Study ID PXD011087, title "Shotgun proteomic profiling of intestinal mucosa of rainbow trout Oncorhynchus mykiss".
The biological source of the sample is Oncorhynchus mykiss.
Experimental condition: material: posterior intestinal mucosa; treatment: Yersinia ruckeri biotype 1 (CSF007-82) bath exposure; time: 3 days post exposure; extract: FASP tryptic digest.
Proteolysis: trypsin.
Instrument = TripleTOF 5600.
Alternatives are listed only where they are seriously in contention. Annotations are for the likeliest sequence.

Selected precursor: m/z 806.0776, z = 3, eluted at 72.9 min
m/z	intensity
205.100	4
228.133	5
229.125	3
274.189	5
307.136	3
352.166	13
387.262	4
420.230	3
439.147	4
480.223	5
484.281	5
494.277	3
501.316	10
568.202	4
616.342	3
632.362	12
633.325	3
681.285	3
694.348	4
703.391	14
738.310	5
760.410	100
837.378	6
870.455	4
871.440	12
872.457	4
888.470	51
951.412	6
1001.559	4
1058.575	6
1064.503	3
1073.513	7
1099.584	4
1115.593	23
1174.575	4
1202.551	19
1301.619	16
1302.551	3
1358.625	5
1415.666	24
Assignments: {"y2": 274.189, "y4": 501.316, "y5": 632.362, "y6": 703.391, "y7": 760.410, "y8": 888.470, "y9": 1001.559, "y10": 1058.575, "y11": 1115.593, "b2": 205.100, "b3": 352.166, "b10": 1073.513, "b11": 1202.551, "b12": 1301.619, "b13": 1358.625, "b14": 1415.666, "y4-NH3": 484.281, "y8-NH3": 871.440, "internal NI": 228.133}
Call: GFFIGLGHDEEVGGLQGAMNIVR - confident
Mods: none | Chemical formula: C107H166N30O32S | Calculated mass: 2415.2005 Da | Precursor mass error: +4.3 ppm | Intensity explained: 80% | Bond coverage: 13 of 22 | Organism: Oncorhynchus mykiss | Stretches of unproven order: G1-F2, I4-E10, N20-I21, V22-R23